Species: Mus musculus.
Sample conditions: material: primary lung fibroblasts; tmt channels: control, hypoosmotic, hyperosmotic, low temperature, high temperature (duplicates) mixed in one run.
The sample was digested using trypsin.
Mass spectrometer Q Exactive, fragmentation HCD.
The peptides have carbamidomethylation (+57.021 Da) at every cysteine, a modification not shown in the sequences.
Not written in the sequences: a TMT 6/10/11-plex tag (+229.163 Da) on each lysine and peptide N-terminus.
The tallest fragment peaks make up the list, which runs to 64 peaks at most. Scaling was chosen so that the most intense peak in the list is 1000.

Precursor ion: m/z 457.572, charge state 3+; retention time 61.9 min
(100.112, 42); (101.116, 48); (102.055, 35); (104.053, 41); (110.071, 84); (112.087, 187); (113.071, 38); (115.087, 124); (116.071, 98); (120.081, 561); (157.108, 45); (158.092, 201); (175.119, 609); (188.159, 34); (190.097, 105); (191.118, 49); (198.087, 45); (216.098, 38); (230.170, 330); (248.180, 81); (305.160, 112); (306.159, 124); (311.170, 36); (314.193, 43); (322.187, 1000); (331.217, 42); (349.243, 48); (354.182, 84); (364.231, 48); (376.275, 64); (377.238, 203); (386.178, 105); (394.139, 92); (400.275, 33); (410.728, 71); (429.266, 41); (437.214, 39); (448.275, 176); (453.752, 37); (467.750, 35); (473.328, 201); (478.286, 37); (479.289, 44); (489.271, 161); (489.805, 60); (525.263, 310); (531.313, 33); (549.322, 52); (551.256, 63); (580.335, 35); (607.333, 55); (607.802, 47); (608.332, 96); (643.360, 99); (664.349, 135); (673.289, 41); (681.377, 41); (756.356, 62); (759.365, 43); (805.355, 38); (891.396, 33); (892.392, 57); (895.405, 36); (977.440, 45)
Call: FATDRNDFR (0.99)
Modified residues: only the fixed ones; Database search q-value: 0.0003; From protein: Mitochondrial import receptor subunit TOM6 homolog (Tomm6, Q9CQN3); Location: 34-42; Protein's organism: Mus musculus; Observed mass: 1369.694 Da
Peak labels: 112.087 Imm-R-NH3 | 120.081 Imm-F | 157.108 y1-H2O | 158.092 y1-NH3 | 175.119 y1 | 230.170 whole tag | 305.160 y2-NH3 | 322.187 y2 | 349.243 a1 | 354.182 y5++ | 377.238 b1 | 386.178 internal-DRN | 410.728 b5++ | 437.214 y3 | 448.275 b2 | 467.750 b6++ | 525.263 b7++ | 531.313 b3-H2O | 549.322 b3 | 551.256 y4 | 664.349 b4 | 805.355 y6-NH3 | 977.440 y8-NH3